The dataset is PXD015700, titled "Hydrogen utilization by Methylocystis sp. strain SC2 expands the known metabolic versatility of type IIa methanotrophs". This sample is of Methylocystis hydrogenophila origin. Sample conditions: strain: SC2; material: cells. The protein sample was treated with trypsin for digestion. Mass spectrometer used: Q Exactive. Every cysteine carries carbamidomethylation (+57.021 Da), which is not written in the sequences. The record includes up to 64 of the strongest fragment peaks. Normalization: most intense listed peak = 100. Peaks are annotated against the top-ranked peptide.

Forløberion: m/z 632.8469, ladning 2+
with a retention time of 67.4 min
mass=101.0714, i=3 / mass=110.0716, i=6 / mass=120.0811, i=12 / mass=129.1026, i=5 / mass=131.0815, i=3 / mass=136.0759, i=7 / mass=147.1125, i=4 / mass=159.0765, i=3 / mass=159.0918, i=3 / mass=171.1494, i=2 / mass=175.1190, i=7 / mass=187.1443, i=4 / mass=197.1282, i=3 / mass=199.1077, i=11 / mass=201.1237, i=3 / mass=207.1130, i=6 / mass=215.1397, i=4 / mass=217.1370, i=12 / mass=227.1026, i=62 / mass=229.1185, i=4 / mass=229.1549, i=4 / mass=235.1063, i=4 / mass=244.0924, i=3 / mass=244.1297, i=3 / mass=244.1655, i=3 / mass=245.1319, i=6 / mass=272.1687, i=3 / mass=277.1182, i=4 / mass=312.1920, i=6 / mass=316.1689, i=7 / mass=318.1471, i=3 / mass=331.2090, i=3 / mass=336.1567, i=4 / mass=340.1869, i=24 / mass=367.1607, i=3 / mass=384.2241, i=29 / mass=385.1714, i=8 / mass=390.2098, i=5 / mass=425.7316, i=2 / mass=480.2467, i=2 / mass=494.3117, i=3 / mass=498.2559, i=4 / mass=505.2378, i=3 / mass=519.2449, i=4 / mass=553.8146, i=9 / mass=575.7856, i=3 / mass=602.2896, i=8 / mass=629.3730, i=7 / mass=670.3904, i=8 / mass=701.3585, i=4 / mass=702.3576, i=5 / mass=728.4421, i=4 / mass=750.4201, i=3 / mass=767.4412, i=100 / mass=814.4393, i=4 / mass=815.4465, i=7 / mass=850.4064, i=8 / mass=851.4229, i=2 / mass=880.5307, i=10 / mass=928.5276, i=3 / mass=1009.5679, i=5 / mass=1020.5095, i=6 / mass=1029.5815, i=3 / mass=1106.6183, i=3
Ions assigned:
y1	175.1190
y3	331.2090
y6	670.3904
y7	767.4412
y7(2+)	384.2241
y8	880.5307
y9	1009.5679
y10	1106.6183
y10(2+)	553.8146
b2	159.0765
b4	385.1714
b5	498.2559
y7-NH3	750.4201
b4-H2O	367.1607
b5-H2O	480.2467
a2	131.0815
int(PEI)	340.1869
Possible peptides: {"SAPEIPPLEGVR": "firm, 99%"}
Elemental formula: C56H93N15O18 | Monoisotopic mass: 1263.6823 Da | Precursor mass error: -2.4 ppm | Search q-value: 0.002 | Neutral mass: 1263.679 Da | Termini: one end was not made by the enzyme | Order taken from the database: S1-A2, P7-E9, G10-V11